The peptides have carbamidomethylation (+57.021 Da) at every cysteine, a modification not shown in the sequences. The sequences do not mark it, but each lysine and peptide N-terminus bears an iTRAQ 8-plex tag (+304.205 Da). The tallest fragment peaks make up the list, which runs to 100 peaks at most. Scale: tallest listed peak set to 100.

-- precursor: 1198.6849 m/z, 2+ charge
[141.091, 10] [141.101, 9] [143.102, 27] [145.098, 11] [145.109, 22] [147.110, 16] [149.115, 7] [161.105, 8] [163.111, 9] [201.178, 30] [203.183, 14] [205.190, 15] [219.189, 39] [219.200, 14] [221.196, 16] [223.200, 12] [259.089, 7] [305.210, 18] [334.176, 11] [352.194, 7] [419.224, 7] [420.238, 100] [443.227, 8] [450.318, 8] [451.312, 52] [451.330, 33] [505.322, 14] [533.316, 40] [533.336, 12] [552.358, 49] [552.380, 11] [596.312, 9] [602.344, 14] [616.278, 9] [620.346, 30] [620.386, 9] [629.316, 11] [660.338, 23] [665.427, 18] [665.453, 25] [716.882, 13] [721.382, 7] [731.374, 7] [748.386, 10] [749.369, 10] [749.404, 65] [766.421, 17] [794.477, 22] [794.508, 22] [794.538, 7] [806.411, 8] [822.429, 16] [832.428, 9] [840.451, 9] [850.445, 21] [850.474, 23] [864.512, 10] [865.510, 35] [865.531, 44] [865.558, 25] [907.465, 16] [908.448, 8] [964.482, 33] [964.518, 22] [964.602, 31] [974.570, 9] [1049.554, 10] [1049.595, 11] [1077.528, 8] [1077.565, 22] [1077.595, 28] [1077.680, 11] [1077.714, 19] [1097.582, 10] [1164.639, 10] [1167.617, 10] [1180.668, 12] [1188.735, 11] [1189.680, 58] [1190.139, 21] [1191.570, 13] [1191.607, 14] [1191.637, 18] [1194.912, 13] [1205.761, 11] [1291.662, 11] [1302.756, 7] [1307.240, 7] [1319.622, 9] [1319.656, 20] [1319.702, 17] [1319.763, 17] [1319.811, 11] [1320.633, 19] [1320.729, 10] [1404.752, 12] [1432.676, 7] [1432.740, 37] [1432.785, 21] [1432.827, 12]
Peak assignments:
305.210  tag ion
420.238  b1
451.312  y1
505.322  a2
533.316  b2
552.358  y2
602.344  b3-H2O
620.346  b3
665.453  y3
731.374  b4-H2O
749.404  b4
794.508  y4
832.428  b5-H2O
850.445  b5
865.531  y5
907.465  b6
964.482  b7
964.602  y6
1077.565  b8
1077.680  y7
1188.735  y8-NH3
1189.680  parent-H2O++
1190.139  parent-NH3++
1191.607  b9
1205.761  y8
1302.756  y9-NH3
1319.656  b10
1319.763  y9
1404.752  a11
1432.740  b11
What it could be:
1. DLSETGGLNQLVAELTK 99%
Modifications: only the fixed ones | Molecular formula: C90[13C]14H178N26[15N]2O35 | Error: +5.5 ppm | Cleavages seen: 16 of 16 | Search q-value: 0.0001 | Stretches of unproven order: none

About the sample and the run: In terms of species, the sample is from Arachis hypogaea. Experimental condition: run type: fraction series; material: shell; extract: high-pH reversed-phase peptide fraction; itraq channels: mixed treatment conditions. Proteins were cut into peptides with trypsin. Instrument of acquisition: TripleTOF 5600.